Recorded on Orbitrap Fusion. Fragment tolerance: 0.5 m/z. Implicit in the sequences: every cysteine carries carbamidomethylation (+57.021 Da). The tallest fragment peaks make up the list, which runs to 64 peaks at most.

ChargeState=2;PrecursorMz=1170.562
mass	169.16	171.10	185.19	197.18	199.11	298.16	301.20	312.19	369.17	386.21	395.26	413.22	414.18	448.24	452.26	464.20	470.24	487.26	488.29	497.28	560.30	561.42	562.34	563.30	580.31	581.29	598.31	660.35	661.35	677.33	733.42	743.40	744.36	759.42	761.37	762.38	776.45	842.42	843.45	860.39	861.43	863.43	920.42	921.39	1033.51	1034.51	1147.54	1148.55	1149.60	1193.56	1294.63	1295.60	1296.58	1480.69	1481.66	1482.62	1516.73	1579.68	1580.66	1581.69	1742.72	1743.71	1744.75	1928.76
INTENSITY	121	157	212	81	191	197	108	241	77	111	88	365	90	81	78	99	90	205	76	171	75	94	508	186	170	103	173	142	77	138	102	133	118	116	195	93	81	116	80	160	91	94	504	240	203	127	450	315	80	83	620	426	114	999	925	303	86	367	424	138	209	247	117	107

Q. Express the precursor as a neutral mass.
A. The value is 2339.109 Da, the product of (m/z − 1.00728) and 2.

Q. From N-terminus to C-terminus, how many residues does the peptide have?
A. Length: 20 residues.

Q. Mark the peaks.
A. 1480.69 is y12, 1481.66 is y12 isotope, 1294.63 is y11, 562.34 is y4, 920.42 is y8, 1147.54 is y10, 1295.60 is y11 isotope, 1580.66 is y13 isotope, 1579.68 is y13, 413.22 is b4, 1148.55 is y10 isotope, 1743.71 is y14 isotope, 921.39 is y8 isotope, 185.19 is y1, 1742.72 is y14, 1033.51 is y9, 298.16 is b3, 761.37 is b7, 199.11 is b2, 563.30 is y4 isotope, 598.31 is b6, 580.31 is b6-H2O, 860.39 is b8, 171.10 is a2, 660.35 is y5-NH3, 677.33 is y5, 743.40 is b7-H2O, 1034.51 is y9 isotope, 759.42 is y6-NH3, 842.42 is b8-H2O, 733.42 is a7, 863.43 is y7, 762.38 is b7 isotope, 861.43 is b8 isotope, 470.24 is b5, 414.18 is b4 isotope, 395.26 is b4-H2O, 1193.56 is b10, 776.45 is y6, 452.26 is b5-H2O, 661.35 is y5-NH3 isotope

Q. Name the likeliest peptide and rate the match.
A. TPVDGQYVWFNIGSVDTFER(+10.01) (0.99)

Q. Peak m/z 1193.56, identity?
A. The identity of the m/z 1193.56 peak is b10: the first 10 residues (TPVDGQYVWF), charge 1+.